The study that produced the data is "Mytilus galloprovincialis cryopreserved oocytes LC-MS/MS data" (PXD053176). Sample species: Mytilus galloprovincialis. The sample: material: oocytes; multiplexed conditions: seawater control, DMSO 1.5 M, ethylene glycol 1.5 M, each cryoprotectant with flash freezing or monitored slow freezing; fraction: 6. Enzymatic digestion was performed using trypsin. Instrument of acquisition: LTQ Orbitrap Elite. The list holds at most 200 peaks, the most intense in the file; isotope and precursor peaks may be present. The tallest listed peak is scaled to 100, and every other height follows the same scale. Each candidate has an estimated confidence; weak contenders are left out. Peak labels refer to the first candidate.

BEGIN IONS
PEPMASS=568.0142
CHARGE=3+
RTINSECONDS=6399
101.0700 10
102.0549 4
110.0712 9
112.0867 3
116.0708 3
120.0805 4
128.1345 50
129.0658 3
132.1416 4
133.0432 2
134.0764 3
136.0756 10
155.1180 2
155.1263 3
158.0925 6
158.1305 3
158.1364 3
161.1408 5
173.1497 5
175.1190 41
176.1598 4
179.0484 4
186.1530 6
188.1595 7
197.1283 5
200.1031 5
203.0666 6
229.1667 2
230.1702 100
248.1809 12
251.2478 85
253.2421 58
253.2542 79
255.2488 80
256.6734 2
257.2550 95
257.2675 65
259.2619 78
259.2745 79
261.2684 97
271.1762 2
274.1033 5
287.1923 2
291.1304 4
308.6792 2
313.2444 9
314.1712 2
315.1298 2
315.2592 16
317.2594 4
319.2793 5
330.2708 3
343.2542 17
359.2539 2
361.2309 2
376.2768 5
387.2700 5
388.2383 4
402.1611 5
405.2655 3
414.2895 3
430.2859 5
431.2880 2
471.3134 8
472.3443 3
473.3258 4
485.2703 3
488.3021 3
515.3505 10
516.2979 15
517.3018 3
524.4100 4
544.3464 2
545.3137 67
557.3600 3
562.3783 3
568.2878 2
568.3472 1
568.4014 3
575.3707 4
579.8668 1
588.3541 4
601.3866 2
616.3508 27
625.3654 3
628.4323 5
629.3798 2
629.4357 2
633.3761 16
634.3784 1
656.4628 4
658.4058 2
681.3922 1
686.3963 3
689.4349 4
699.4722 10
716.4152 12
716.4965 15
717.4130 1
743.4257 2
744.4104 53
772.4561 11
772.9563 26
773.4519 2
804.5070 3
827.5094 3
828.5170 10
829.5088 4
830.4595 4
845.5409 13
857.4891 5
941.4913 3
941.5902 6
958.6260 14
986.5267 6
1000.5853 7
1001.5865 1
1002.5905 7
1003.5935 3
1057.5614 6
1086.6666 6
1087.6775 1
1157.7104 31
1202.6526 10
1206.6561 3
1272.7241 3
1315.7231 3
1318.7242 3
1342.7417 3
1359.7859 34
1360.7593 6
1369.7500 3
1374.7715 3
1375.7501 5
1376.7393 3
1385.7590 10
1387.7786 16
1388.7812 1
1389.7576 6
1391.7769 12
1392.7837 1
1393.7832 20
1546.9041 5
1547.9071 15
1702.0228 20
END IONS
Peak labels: y1 +R = 175.1190; y4 +ALK[TMT6plex] = 716.4965; y5 +E = 845.5409; y6 +I = 958.6260; y8 +AQ = 1157.7104; y10 +SD = 1359.7859; b1 +[TMT6plex]-I = 343.2542; b2 +S = 430.2859; b3 +D = 545.3137; b4 +A = 616.3508; b5 +Q = 744.4104; b6 +I = 857.4891; b7 +E = 986.5267; b8 +A = 1057.5614; y1-NH3 = 158.0925; y2-NH3 = 515.3505; y3-NH3 = 628.4323; y4-NH3 = 699.4722; y5-NH3 = 828.5170; y6-NH3 = 941.5902; y10-NH3 = 1342.7417; a1 = 315.2592; a4 = 588.3541; a5 = 716.4152; precursor = 1702.0228; internal-SDA = 274.1033; internal-IEA = 314.1712; internal-DAQ = 315.1298; internal-SDAQ = 402.1611; immonium Q = 101.0700; immonium E = 102.0549; immonium R-NH3 = 112.0867; intact tag = 230.1702; reporter ion = 128.1345; b2 isotope = 431.2880; y3-NH3 isotope = 629.4357; a5 isotope = 717.4130
Interpretation: [TMT6plex]-ISDAQIEALK[TMT6plex]R
Reliability: confident
Alternatives: none found
Formula: C69[13C]8H134N18[15N]2O22
Theoretical neutral mass: 1701.0191 Da
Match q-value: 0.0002
Organism: Mytilus galloprovincialis
Measured neutral mass: 1701.021 Da
Stretches of unproven order: L9-K10